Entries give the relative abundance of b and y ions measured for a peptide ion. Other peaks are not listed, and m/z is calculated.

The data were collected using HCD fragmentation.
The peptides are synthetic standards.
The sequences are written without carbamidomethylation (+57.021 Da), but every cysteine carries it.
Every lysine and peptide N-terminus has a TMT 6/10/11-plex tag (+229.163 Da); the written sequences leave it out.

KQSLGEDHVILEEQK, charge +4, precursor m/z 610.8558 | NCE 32
317.192	15	y3++
376.276	191	y1+
438.255	15	y5++
451.922	999	b8+++
484.945	676	b9+++
494.797	15	y6++
504.334	220	y2+
522.640	353	b10+++
546.968	29	y12+++
551.337	88	b6++
560.335	176	b11+++
603.349	132	b12+++
608.851	573	b7++
633.377	250	y3+
646.363	88	b13+++
677.380	602	b8++
689.049	44	b14+++
726.914	162	b9++
762.419	367	y4+
763.407	118	y11++
783.456	73	b10++
839.998	29	b11++
875.504	367	y5+
904.520	29	b12++
988.588	206	y6+

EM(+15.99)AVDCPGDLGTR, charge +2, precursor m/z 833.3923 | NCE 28
175.119	80	y1+
333.188	40	y3+
359.213	160	b1+
446.272	999	y4+
506.248	50	b2+
561.299	10	y5+
577.285	50	b3+
618.321	10	y6+
676.354	80	b4+
715.373	100	y7+
791.381	480	b5+
875.404	669	y8+
951.411	80	b6+
990.431	60	y9+
1089.499	20	y10+
1160.536	40	y11+
1220.512	180	b9+
1307.572	20	y12+
1333.597	10	b10+

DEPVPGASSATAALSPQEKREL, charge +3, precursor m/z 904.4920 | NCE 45
345.197	999	b1+
387.755	40	y4++
417.246	40	y3+
474.240	629	b2+
564.832	30	y7++
571.292	500	b3+
608.348	10	y8++
670.361	699	b4+
774.503	60	y4+
824.435	70	b6+
895.472	50	b7+
982.504	20	b8+
1021.558	10	y18++
1069.536	10	b9+
1128.657	70	y7+
1215.689	50	y8+
1328.774	20	y9+
1399.811	20	y10+
1470.848	20	y11+
1571.895	10	y12+

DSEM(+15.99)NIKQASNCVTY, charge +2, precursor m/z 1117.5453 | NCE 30
283.129	70	y2+
345.197	490	b1+
432.229	90	b2+
542.228	30	y4+
561.272	250	b3+
646.850	140	b7++
708.307	50	b4+
710.879	230	b8++
746.398	350	b9++
789.914	190	b10++
822.350	80	b5+
846.935	270	b11++
926.950	849	b12++
935.434	180	b6+
942.399	60	y8+
976.484	999	b13++
1027.008	809	b14++
1292.692	60	b7+
1299.656	200	y9+
1412.740	40	y10+
1420.751	60	b8+
1491.788	40	b9+
1526.783	40	y11+

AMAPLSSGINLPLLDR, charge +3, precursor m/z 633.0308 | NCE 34
175.119	250	y1+
307.187	125	y5++
432.248	112	b2+
503.285	799	b3+
613.367	999	y5+
713.422	400	b5+
726.451	175	y6+
800.454	125	b6+
840.494	487	y7+
887.486	87	b7+
944.507	325	b8+
953.578	112	y8+
1010.599	100	y9+
1057.591	87	b9+

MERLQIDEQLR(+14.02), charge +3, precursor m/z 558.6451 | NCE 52
189.135	999	y1+
302.219	100	y2+
323.681	170	b3++
361.211	460	b1+
380.223	30	b4++
430.277	60	y3+
444.252	140	b5++
490.253	460	b2+
500.794	20	b6++
558.308	290	b7++
559.320	310	y4+
622.829	20	b8++
646.354	30	b3+
674.347	130	y5+
759.438	40	b4+
787.431	40	y6+
887.497	30	b5+
915.489	20	y7+
1028.573	20	y8+
1115.608	30	b7+

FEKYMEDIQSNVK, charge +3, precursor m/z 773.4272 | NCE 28
376.276	270	y1+
377.239	20	b1+
402.742	10	y5++
432.273	50	b3++
475.344	90	y2+
506.281	50	b2+
513.805	80	b4++
579.325	110	b5++
589.387	110	y3+
643.846	160	b6++
676.419	290	y4+
701.360	999	b7++
757.902	380	b8++
804.478	230	y5+
821.931	350	b9++
865.447	100	b10++
907.000	30	y11++
917.562	250	y6+
922.469	100	b11++
971.521	30	y12++
972.003	110	b12++
1032.589	50	y7+
1161.631	30	y8+

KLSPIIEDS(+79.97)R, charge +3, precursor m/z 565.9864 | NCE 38
175.119	130	y1+
294.218	240	b1++
350.760	310	b2++
394.276	999	b3++
442.802	30	b4++
499.344	689	b5++
555.886	350	b6++
587.428	60	b1+
620.407	250	b7++
677.921	200	b8++
700.512	30	b2+
787.544	50	b3+
997.681	20	b5+

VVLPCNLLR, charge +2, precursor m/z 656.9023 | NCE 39
175.119	579	y1+
288.203	60	y2+
329.239	759	b1+
386.710	20	y6++
401.287	40	y3+
428.307	649	b2+
515.330	50	y4+
541.391	999	b3+
675.361	30	y5+
772.413	539	y6+
798.474	100	b5+
885.497	310	y7+
912.517	250	b6+
984.566	529	y8+
1025.602	120	b7+
1138.686	90	b8+

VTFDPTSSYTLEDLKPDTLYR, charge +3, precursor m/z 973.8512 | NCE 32
175.119	200	y1+
329.239	333	b1+
430.286	67	b2+
552.314	466	y4+
577.355	67	b3+
617.871	599	y8++
675.385	133	y9++
692.382	999	b4+
764.394	333	y6+
890.482	67	b6+
1064.546	133	b8+
1078.580	333	b15++
1114.586	733	y17++
1121.652	67	y7+
1184.620	200	b17++
1234.736	133	y8+
1296.158	133	y20++
1349.763	67	y9+
1373.217	67	b20++
1685.811	67	b13+

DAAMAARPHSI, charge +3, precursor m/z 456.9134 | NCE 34
110.071	210	imm H
132.102	150	y1+
219.134	270	y2+
345.197	150	b1+
356.193	20	y3+
376.214	20	y7++
416.234	370	b2+
441.734	20	y8++
453.246	60	y4+
458.747	360	b7++
487.271	999	b3+
507.274	370	b8++
575.803	829	b9++
609.347	50	y5+
618.312	310	b4+
619.319	230	b10++
680.384	150	y6+
689.349	70	b5+
751.421	220	y7+
760.386	40	b6+
882.461	40	y8+

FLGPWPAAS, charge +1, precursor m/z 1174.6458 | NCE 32
345.177	430	y4+
377.239	619	b1+
490.323	699	b2+
531.256	50	y5+
547.344	769	b3+
628.309	70	y6+
644.397	150	b4+
685.330	60	y7+
798.414	60	y8+
830.476	999	b5+
927.529	40	b6+
998.566	330	b7+
1069.603	230	b8+

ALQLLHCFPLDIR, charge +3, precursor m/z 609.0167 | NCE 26
175.119	30	y1+
288.203	769	y2+
453.292	150	b6++
529.266	130	y8++
533.307	190	b7++
542.350	50	b3+
585.808	20	y9++
606.842	180	b8++
613.367	110	y5+
655.434	100	b4+
711.910	20	b10++
760.435	100	y6+
768.518	190	b5+
769.424	999	b11++
825.966	20	b12++
905.577	30	b6+
920.466	160	y7+
1057.525	70	y8+
1065.608	10	b7+

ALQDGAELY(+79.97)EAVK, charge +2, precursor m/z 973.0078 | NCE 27
301.207	210	b1+
376.276	669	y1+
414.291	180	b2+
475.344	120	y2+
542.350	150	b3+
546.381	160	y3+
657.377	999	b4+
675.424	40	y4+
714.398	60	b5+
785.435	110	b6+
914.478	160	b7+
918.453	80	y5+
1027.562	50	b8+
1031.538	90	y6+
1231.617	40	y8+
1270.592	50	b9+
1288.639	539	y9+
1399.634	60	b10+
1403.666	80	y10+
1470.672	80	b11+
1569.740	180	b12+
1644.808	40	y12+